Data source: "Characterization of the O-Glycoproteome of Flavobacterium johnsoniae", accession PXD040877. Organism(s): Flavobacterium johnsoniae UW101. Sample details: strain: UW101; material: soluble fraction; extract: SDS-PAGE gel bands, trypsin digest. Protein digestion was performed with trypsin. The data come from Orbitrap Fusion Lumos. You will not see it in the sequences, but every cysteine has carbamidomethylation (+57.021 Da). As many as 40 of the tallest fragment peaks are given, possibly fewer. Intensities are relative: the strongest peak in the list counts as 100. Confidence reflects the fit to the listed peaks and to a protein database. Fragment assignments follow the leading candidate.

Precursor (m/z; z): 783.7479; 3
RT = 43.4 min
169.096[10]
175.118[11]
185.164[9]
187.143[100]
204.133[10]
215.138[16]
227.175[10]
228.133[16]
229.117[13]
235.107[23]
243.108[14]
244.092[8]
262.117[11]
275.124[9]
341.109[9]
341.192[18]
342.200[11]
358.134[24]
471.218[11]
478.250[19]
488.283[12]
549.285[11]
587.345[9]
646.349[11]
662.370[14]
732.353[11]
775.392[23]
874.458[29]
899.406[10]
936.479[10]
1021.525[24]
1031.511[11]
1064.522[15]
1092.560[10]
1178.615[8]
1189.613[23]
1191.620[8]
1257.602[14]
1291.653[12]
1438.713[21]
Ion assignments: a2 187.143; y2 204.133; b2 215.138; y3 341.192; internal DLL 342.200; internal NQD 358.134; internal INQD 471.218; y4 478.250; internal LIFN 488.283; y5 549.285; y6 662.370; y9 1064.522; y11 1291.653; y12 1438.713
Candidates: {"TINQDLLIFNIESWLAHHGK": "90%"}
Modifications: none | Molecular formula: C108H165N29O30 | Error: -2.5 ppm | Bond coverage: 9 of 19 | Protein's organism: Flavobacterium johnsoniae | Neutral mass: 2348.222 Da | Order not shown by the fragments: T1-I2, N3-I8, N10-I11, E12-W14, G19-K20